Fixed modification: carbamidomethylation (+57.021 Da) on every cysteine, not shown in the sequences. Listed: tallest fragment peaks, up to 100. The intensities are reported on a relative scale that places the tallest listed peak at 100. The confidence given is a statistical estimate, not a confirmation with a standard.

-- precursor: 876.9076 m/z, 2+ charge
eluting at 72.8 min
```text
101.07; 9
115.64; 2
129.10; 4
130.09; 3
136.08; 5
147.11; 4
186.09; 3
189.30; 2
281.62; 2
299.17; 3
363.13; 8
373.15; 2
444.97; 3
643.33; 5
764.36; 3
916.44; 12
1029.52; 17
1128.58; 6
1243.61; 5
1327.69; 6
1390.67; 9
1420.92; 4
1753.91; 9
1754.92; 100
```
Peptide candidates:
1. M[+15.9949]SQFDVIASDYAYVK	very strong, 99%
Modified residues: oxidation on M1 | Chemical formula: C79H117N17O26S | Error: -4.0 ppm | Precursor neutral mass: 1751.801 Da
Annotation:
m/z 147.11: y1
m/z 643.33: y5
m/z 916.44: y8
m/z 1029.52: y9
m/z 1128.58: y10
m/z 1243.61: y11
m/z 1390.67: y12
m/z 363.13: b3
m/z 129.10: y1-H2O
m/z 130.09: y1-NH3
m/z 101.07: immonium Q
m/z 136.08: immonium Y

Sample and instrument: Source species: Drosophila melanogaster. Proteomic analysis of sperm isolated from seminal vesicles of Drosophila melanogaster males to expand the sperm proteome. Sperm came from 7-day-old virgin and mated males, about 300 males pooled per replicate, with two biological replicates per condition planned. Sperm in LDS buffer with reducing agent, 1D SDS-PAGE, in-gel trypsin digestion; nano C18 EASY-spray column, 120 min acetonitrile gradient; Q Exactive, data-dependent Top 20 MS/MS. Conditions of this sample: strain: w1118; material: sperm from seminal vesicles; time: 7 days old; medium: cornmeal medium. Digest: trypsin. What were the spectra measured on? Q Exactive.